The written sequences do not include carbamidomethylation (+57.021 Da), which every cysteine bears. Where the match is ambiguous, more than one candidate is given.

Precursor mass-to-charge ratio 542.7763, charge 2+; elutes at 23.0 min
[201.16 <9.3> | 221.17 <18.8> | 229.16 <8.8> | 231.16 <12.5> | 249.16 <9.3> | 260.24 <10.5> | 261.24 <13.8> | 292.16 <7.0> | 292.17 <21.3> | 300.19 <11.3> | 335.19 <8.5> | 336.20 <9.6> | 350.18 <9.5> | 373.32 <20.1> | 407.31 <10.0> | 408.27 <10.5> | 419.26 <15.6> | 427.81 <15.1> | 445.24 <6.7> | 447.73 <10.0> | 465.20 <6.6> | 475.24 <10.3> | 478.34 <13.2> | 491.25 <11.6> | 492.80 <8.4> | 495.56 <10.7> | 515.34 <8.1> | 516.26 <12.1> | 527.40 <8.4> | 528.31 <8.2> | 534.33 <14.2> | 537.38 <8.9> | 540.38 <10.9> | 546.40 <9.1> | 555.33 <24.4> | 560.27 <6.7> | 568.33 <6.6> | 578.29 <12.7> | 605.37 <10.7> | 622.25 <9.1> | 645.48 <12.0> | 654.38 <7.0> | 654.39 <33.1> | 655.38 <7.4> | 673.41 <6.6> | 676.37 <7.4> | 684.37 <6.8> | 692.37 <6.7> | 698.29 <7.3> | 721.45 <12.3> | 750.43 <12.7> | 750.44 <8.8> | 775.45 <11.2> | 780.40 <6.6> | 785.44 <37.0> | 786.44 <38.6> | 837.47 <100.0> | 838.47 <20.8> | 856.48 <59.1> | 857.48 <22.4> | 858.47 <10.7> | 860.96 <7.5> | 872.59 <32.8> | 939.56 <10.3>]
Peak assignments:
y7+	856.48
y6+	785.44
y5+	654.39
y4+	555.33
y7+ M+1	857.48
b3+	300.19
y3+	408.27
a2+	201.16
b2+	229.16
y5+ M+1	655.38
Best candidate: DLAMVFNFK
Confidence: 90%
Not ruled out: none close
Molecular formula: C51H77N11O13S; Precursor mass error: -3.9 ppm; Matched intensity: 24%; Source protein: Origin recognition complex subunit 3 (ORC3, P54790); Position in protein: 198-206; Protein's organism: Saccharomyces cerevisiae; Precursor neutral mass: 1083.538 Da; Order not fixed by the main ion series: D1-L2, N7-K9

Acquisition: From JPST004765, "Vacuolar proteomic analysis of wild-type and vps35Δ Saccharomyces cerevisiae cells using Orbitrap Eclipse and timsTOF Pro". This one is from Saccharomyces cerevisiae. Sample conditions: strain: BY4741; material: isolated vacuoles; genotype: vps35 deletion; time: stationary phase. Proteolysis was carried out with trypsin. Expect fragment mass errors of up to 0.5 m/z.